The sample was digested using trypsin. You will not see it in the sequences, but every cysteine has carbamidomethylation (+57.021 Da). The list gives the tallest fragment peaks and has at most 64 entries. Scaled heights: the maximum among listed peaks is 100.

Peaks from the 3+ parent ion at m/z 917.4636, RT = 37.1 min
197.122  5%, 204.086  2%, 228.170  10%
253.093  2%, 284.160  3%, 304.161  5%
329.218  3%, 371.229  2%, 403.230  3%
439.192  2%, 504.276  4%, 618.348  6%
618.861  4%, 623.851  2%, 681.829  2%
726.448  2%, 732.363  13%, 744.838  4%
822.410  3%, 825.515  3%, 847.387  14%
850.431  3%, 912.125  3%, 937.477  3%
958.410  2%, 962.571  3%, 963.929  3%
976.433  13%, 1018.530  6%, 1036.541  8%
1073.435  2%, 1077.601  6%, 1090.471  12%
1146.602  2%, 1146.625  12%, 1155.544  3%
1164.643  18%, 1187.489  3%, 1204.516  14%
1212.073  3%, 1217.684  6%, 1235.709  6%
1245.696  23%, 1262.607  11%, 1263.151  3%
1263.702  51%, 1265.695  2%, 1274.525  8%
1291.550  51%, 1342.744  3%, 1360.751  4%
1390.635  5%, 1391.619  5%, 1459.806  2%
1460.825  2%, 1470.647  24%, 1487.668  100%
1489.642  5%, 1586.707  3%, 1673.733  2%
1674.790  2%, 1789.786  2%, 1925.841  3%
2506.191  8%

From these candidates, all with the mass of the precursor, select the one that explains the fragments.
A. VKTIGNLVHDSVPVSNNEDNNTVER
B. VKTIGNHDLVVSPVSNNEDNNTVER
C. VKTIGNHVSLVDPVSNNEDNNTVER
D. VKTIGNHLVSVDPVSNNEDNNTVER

Select A (VKTIGNLVHDSVPVSNNEDNNTVER). Matches among the b and y ions: 21 for A, 17 for B, 16 for C and 17 for D.

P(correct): 0.99
Labelled peaks:
y13	1487.67
b12	1263.70
y11	1291.55
y13-NH3	1470.65
b12-H2O	1245.70
b11	1164.64
y7	847.39
y10	1204.52
y8	976.43
y6	732.36
y9	1090.47
b11-H2O	1146.63
b2	228.17
y23-NH3	2506.19
y11-NH3	1274.53
b10	1077.60
a12	1235.71
y2	304.16
b13	1360.75
y4	504.28
b8	825.52
y10-NH3	1187.49
b3	329.22
y17	1925.84
int SVP	284.16
b13-H2O	1342.74
y3	403.23
b9	962.57
int VHDS	439.19
y8-H2O	958.41
b7	726.45
y9-NH3	1073.44
b14	1459.81
int HD	253.09